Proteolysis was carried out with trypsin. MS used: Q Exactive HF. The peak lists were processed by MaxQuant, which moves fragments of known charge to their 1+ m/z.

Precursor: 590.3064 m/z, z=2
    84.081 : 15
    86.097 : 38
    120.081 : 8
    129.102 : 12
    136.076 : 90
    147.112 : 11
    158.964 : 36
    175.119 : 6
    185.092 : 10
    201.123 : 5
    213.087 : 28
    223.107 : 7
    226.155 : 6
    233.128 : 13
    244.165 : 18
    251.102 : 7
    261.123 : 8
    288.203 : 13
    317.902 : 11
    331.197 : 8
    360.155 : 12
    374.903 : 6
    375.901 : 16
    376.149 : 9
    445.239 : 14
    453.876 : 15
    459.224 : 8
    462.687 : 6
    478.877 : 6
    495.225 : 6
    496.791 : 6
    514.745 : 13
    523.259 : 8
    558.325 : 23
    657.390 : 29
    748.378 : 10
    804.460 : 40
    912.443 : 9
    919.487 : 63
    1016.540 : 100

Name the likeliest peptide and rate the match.
YPDFVINSPK - 99%

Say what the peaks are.
- y9, 1016.540
- Imm-Y, 136.076
- y8, 919.487
- y7, 804.460
- Imm-L/I, 86.097
- y6, 657.390
- int. PD, 213.087
- y5, 558.325
- y2, 244.165
- Imm-K-NH3, 84.081
- y4, 445.239
- a2, 233.128
- y1-H2O, 129.102
- int. PDF, 360.155
- y1, 147.112
- int. SP, 185.092
- b3, 376.149
- y3, 331.197
- b2, 261.123
- int. PDFV, 459.224
- Imm-F, 120.081
- y2-H2O, 226.155

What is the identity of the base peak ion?
m/z 1016.540 is due to y9, that is, the last 9 residues (PDFVINSPK), charge 1+.

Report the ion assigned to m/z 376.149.
m/z 376.149 = b3; the first 3 residues (YPD), charge 1+.

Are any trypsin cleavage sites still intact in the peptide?
There are none.

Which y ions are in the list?
y1, y2, y3, y4, y5, y6, y7, y8 and y9.